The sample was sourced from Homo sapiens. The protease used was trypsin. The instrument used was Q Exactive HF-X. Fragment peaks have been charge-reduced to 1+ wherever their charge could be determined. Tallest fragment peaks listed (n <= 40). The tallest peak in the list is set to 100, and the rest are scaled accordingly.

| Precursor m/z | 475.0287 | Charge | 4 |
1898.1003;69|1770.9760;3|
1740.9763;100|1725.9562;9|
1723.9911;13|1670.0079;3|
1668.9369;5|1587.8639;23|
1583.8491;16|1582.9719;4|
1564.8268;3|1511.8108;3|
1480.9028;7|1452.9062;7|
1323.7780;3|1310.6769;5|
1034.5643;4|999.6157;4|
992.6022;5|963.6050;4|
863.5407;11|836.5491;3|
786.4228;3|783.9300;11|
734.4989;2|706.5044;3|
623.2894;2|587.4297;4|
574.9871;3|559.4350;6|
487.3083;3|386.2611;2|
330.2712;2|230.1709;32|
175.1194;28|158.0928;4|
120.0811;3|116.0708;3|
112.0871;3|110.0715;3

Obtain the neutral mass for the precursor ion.
With 1.00728 as the proton mass, (m/z − 1.00728) × 4 = 1896.086 Da.

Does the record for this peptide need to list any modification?
Yes, this peptide has a TMT 6/10/11-plex tag on the N-terminus, a TMT 6/10/11-plex tag on K1 and a TMT 6/10/11-plex tag on K6.

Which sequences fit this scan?
(tmt)-K(tmt)FEQMK(tmt)QDR (confident, 99%)

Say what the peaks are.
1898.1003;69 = ?|1770.9760;3 = ?|
1740.9763;100 = ?|1725.9562;9 = ?|
1723.9911;13 = ?|1670.0079;3 = ?|
1668.9369;5 = ?|1587.8639;23 = ?|
1583.8491;16 = ?|1582.9719;4 = ?|
1564.8268;3 = ?|1511.8108;3 = ?|
1480.9028;7 = ?|1452.9062;7 = ?|
1323.7780;3 = ?|1310.6769;5 = y8|
1034.5643;4 = y6|999.6157;4 = ?|
992.6022;5 = ?|963.6050;4 = ?|
863.5407;11 = b3|836.5491;3 = ?|
786.4228;3 = ?|783.9300;11 = ?|
734.4989;2 = b2|706.5044;3 = a2|
623.2894;2 = ?|587.4297;4 = b1|
574.9871;3 = ?|559.4350;6 = a1|
487.3083;3 = ?|386.2611;2 = ?|
330.2712;2 = ?|230.1709;32 = whole tag|
175.1194;28 = y1|158.0928;4 = y1-NH3|
120.0811;3 = Imm-F|116.0708;3 = ?|
112.0871;3 = Imm-R-NH3|110.0715;3 = ?

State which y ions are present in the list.
y1, y6 and y8.

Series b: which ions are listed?
b1, b2 and b3.